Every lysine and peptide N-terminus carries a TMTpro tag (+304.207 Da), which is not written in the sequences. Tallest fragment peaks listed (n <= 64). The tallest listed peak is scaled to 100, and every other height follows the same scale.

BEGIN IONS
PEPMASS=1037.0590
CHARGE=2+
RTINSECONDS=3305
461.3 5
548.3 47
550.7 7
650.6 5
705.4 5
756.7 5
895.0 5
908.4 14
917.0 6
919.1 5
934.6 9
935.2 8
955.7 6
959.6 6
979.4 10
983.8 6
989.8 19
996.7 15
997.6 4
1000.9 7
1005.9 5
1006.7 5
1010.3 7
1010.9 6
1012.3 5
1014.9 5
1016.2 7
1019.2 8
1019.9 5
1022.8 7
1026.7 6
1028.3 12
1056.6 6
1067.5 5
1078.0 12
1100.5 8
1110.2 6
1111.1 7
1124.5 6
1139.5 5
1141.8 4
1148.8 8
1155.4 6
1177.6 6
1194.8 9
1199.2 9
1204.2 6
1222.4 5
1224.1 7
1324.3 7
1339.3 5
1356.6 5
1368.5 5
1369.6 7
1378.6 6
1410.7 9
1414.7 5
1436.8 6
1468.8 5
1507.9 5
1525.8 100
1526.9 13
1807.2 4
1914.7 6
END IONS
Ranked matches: {"TAQVETSGGQFDPK": "90%"}
Calculated mass: 2072.1035 Da; Explained intensity: 37%; Backbone bonds with an ion: 5 of 13; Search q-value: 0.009; Protein match: Protein 4.1 homolog (cora, Q9V8R9); Taxon: Drosophila melanogaster; Order not fixed by the main ion series: T1-Q3, E5-T6, S7-F11, P13-K14
Explained peaks:
- 548.3: y2
- 934.6: b6
- 1028.3: precursor-H2O++
- 1139.5: y8
- 1369.6: y10
- 1410.7: b11
- 1468.8: y11
- 1507.9: b12-H2O
- 1525.8: b12
- 1526.9: b12 isotope

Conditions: Species: Drosophila melanogaster. The sample: material: larval brain; extract: streptavidin pull-down of biotinylated proteins. Proteins were subjected to digestion with trypsin. Instrument = Orbitrap Fusion Lumos; fragmentation = CID. Fragment masses are of low resolution, good to about 0.5 m/z.